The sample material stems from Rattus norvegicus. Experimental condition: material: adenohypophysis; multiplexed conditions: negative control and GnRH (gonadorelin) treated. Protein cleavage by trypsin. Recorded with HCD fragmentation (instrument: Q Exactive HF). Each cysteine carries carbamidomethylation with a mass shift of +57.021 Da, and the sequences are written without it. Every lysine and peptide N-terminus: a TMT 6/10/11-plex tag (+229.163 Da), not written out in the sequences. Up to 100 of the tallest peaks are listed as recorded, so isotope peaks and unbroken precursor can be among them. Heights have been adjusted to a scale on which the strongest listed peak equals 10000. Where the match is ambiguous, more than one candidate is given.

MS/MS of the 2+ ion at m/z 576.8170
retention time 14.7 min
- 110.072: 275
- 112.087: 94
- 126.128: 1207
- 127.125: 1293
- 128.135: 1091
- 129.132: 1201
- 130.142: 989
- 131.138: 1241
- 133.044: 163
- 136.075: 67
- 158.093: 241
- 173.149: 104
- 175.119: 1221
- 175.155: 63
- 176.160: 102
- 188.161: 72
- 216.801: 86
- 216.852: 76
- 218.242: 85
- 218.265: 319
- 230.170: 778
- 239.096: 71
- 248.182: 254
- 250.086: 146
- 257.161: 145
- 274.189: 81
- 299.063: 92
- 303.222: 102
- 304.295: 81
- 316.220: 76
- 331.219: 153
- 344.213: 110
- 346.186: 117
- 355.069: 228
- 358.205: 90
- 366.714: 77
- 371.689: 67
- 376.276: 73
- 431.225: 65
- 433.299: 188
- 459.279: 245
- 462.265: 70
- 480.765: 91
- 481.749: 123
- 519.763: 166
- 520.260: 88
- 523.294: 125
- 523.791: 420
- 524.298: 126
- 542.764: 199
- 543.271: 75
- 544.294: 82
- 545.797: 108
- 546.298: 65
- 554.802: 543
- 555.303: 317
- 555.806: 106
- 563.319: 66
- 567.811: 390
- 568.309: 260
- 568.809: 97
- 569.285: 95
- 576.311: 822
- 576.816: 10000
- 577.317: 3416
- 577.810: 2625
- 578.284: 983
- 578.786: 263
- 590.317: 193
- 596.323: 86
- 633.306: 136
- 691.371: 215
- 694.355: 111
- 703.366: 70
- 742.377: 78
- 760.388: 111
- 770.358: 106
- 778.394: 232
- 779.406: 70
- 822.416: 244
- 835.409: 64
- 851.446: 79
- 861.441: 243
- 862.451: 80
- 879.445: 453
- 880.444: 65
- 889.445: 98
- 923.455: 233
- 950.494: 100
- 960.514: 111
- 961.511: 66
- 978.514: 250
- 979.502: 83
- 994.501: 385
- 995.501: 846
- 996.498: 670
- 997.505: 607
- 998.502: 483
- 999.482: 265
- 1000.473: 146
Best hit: TQMTSTVR (99%)
Mods: only the fixed ones; Theoretical neutral mass: 1151.6171 Da; Cleavages seen: 7 of 7; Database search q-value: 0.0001; From protein: DNA-dependent protein kinase catalytic subunit (Prkdc, D3ZTN0); Location: 206-213; Protein's organism: Rattus norvegicus
Peak identities:
- precursor^2+, 576.816
- precursor^2+ isotope, 577.317
- reporter, 127.125
- reporter, 131.138
- y1, 175.119
- reporter, 126.128
- reporter, 129.132
- reporter, 128.135
- reporter, 130.142
- whole tag, 230.170
- b6, 879.445
- precursor-18^2+, 567.811
- precursor-18^2+ isotope, 568.309
- b7, 978.514
- b2, 459.279
- y7, 822.416
- b6-18, 861.441
- y1-17, 158.093
- b5, 778.394
- b4, 691.371
- b3, 590.317
- b1, 331.219
- y2-17, 257.161
- y6, 694.355
- b5-18, 760.388
- b7-18, 960.514
- a1, 303.222
- precursor-18^2+ 2nd isotope, 568.809
- imm R-17, 112.087
- y3-17, 358.205
- y2, 274.189
- b6-18 isotope, 862.451
- a6, 851.446
- y4, 462.265
- b7-18 isotope, 961.511
- y5, 563.319
- b6 isotope, 880.444